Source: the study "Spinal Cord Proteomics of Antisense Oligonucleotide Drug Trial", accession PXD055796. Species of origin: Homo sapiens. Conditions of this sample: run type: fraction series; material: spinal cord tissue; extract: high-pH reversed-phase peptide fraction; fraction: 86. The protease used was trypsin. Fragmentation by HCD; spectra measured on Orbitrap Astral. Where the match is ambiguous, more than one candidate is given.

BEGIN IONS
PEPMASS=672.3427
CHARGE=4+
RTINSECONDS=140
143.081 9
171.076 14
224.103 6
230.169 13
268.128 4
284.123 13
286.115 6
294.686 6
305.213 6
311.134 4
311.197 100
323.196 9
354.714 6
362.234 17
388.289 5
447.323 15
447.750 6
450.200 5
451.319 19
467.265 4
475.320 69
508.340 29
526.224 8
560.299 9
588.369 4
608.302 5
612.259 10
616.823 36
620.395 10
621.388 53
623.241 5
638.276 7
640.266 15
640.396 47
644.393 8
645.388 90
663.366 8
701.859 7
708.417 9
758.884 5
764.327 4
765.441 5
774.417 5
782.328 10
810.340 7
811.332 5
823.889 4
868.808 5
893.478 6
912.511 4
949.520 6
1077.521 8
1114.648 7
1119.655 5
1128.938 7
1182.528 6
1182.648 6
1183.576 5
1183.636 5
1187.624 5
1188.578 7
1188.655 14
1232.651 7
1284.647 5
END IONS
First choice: [+304.2071]-GLP[+15.9949]GPP[+15.9949]GSNGNP[+15.9949]GP[+15.9949]P[+15.9949]GPSGSP[+15.9949]GK[+304.2071] (65%)
Precursor neutral mass: 2685.342 Da
Matched peaks:
* 311.197 = y3^2+
* 645.388 = b4
* 475.320 = b2
* 621.388 = y3
* 616.823 = y10^2+
* 508.340 = y2
* 451.319 = y1
* 362.234 = b1
* 447.323 = a2
* 171.076 = internal P[+15.9949]G
* 284.123 = internal P[+15.9949]GP[+15.9949]
* 560.299 = y9^2+
* 143.081 = internal P[+15.9949]G-CO
* 708.417 = y4
* 526.224 = internal PP[+15.9949]GSNG
* 1232.651 = y10
* 701.859 = y12^2+
* 305.213 = tag ion
* 949.520 = y7
* 354.714 = y4^2+
* 286.115 = internal NGN
* 1284.647 = b11
* 765.441 = y5
* 758.884 = y13^2+
* 912.511 = b7
* 588.369 = b3
* 268.128 = internal P[+15.9949]GP